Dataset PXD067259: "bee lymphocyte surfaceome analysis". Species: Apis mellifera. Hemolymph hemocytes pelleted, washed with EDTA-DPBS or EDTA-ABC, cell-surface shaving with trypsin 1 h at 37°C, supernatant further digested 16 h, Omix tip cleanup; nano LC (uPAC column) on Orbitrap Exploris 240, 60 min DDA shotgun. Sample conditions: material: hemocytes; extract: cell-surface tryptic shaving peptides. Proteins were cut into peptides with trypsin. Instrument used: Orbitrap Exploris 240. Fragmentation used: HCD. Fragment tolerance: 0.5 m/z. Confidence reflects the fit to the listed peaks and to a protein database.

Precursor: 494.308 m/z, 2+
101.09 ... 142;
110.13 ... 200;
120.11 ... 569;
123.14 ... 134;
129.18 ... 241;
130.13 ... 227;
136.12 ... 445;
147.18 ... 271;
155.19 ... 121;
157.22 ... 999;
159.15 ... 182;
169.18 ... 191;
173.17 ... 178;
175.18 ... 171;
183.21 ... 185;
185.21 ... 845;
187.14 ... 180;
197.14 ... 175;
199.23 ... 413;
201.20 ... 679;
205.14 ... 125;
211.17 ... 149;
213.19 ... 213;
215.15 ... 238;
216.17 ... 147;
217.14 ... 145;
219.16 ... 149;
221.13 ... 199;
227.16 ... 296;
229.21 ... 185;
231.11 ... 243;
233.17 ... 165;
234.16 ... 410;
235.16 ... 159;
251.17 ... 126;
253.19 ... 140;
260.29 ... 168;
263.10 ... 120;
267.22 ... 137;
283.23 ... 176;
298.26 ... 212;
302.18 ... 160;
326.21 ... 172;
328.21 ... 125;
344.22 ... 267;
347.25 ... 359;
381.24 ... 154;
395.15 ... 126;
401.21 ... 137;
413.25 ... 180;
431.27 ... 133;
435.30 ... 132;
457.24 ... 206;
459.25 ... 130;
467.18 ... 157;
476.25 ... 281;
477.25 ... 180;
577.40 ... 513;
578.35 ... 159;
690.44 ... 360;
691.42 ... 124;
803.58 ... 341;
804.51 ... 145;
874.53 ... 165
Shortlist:
- LALLTELSK, probability 99%
Elemental formula: C45H82N10O14
Theoretical neutral mass: 986.6012 Da
Bond coverage: 8 of 8
From protein: WD repeat-containing protein 43 (LOC409353, A0A7M7GYA2)
Measured neutral mass: 986.601 Da
Order not fixed by the main ion series: none
Matched peaks: 129.18 = y(1)-H2O, 147.18 = y(1), 157.22 = a(2), 185.21 = b(2), 234.16 = y(2), 298.26 = b(3), 347.25 = y(3), 459.25 = y(4)-NH3, 476.25 = y(4), 577.40 = y(5), 578.35 = y(5) 13C, 690.44 = y(6), 691.42 = y(6) 13C, 803.58 = y(7), 804.51 = y(7) 13C, 874.53 = y(8)